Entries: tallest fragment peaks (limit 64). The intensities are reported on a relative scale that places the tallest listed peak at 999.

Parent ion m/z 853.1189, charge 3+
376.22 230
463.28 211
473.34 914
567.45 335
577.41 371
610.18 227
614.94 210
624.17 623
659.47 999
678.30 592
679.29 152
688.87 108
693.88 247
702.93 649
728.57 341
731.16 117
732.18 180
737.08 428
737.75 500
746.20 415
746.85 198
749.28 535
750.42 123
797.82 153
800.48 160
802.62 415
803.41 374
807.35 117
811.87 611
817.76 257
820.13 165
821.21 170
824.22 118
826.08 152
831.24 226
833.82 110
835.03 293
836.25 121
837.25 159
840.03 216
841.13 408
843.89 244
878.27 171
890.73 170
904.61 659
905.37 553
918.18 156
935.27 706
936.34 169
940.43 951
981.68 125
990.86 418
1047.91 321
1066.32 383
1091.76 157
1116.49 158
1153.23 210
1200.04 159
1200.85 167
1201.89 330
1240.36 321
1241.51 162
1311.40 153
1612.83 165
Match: [TMT6plex]-GK[TMT6plex]GEDSTLASSMGEATNSK[TMT6plex]
Probability correct: 0.99
Modifications: a TMT 6/10/11-plex tag on the N-terminus, a TMT 6/10/11-plex tag on K2 and a TMT 6/10/11-plex tag on K19; Elemental formula: C97[13C]12H184N25[15N]3O39S; Monoisotopic mass: 2556.3310 Da; Bond coverage: 13 of 18; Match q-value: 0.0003; Protein's organism: Homo sapiens; Residues whose order the peaks leave open: G1-D5, S6-T7
Fragment assignments: 376.22 (y1), 463.28 (y2), 473.34 (b5 2+), 567.45 (b7 2+), 577.41 (y9 2+ or y3), 624.17 (b8 2+), 659.47 (b9 2+), 678.30 (y4), 679.29 (y4 iso1), 693.88 (b10-H2O 2+), 702.93 (b10 2+), 732.18 (y5-NH3), 746.20 (b11 2+), 749.28 (y5), 750.42 (y5 iso1), 797.82 (y14-H2O 2+), 807.35 (y14 2+), 811.87 (b12 2+), 831.24 (b13-H2O 2+), 878.27 (y6), 904.61 (b14 2+), 935.27 (y7), 936.34 (y7 iso1), 940.43 (b15 2+), 990.86 (b16 2+), 1047.91 (b17 2+), 1066.32 (y8), 1091.76 (b18 2+), 1116.49 (b7-NH3), 1153.23 (y9), 1240.36 (y10), 1241.51 (y10 iso1), 1311.40 (y11), 1612.83 (y14)

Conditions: The sample derives from Homo sapiens. Sample details: run type: fraction series; material: hiPSC-derived pancreatic endocrine cells and adult pancreatic islets (mixed in TMT pool); extract: basic pH reversed-phase peptide fraction. Cleaved with trypsin. Fragmentation: CID; instrument: Orbitrap Fusion. Fragment m/z values are accurate only to about 0.5.